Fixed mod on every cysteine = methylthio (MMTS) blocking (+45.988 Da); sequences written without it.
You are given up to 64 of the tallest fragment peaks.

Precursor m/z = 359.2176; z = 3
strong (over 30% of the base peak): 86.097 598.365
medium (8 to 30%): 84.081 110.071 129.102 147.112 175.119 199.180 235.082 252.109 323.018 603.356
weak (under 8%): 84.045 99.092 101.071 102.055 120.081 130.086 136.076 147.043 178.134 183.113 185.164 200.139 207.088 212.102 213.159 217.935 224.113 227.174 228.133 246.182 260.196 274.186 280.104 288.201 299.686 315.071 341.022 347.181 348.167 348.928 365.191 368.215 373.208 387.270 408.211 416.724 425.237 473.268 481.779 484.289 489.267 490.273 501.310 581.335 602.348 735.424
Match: LLNHPNVLR
Assignment confidence: very high, 99%
Mods: none
Molecular formula: C48H82N16O12
Monoisotopic mass: 1074.6298 Da
Precursor mass error: +1.1 ppm
Share of listed intensity explained: 67%
Bonds covered: 8 of 8
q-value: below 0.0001
From protein: Serine/threonine-protein kinase GIN4 (GIN4, Q12263)
Precursor neutral mass: 1074.631 Da
Residues whose order the peaks leave open: none
Fragment ions: 86.097 -> Imm-L/I, 598.365 -> y5, 110.071 -> Imm-H, 199.180 -> a2, 252.109 -> int. NH, 175.119 -> y1, 368.215 -> y6++, 365.191 -> int. LNH, 299.686 -> y5++, 501.310 -> y4, 425.237 -> y7++, 473.268 -> y8-NH3++, 735.424 -> y6, 200.139 -> int. LN-CO, 224.113 -> int. NH-CO, 227.174 -> b2, 185.164 -> int. VL-CO, 212.102 -> int. PN, 288.201 -> y2, 484.289 -> y4-NH3, 481.779 -> y8++, 416.724 -> y7-NH3++, 228.133 -> int. LN, 213.159 -> int. VL, 581.335 -> y5-NH3, 387.270 -> y3

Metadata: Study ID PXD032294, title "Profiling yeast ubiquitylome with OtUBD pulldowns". Organism of origin: Saccharomyces cerevisiae. Sample conditions: material: whole cell lysate, affinity pulldown eluate; medium: YPD; time: mid-exponential phase. Digestion of the proteins employed trypsin. Measurements were performed with Q Exactive as the instrument.